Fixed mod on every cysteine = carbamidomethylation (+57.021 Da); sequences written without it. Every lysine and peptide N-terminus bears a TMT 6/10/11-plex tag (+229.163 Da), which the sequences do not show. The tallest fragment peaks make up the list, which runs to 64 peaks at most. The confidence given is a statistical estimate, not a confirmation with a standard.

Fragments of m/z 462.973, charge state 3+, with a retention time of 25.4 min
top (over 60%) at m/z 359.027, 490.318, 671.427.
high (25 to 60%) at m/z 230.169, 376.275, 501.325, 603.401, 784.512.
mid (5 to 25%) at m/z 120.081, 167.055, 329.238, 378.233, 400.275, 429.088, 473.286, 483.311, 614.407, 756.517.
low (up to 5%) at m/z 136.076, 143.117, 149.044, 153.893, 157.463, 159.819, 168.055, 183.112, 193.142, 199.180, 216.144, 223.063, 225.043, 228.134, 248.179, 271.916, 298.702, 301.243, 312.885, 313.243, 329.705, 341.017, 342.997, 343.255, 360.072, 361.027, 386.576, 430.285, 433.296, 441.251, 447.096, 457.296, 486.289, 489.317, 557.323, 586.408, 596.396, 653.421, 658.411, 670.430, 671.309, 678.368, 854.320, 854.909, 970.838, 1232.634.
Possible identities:
* VATLGLLNK (prob. 0.99)
Mods: only the fixed ones
Molecular formula: C58[13C]8H117N13[15N]2O16
Matched intensity: 67%
Marked peaks: 228.134: int(LN); 230.169: whole tag; 301.243: a1; 329.238: b1; 376.275: y1; 400.275: b2; 457.296: p-NH3(3+); 483.311: b3-H2O; 490.318: y2; 501.325: b3; 586.408: a4; 596.396: b4-H2O; 603.401: y3; 614.407: b4; 653.421: b5-H2O; 671.427: b5; 756.517: a6; 784.512: b6

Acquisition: The sample was sourced from Qipengyuania flava. The digestion used trypsin. Fragmentation: HCD; instrument: Q Exactive Plus.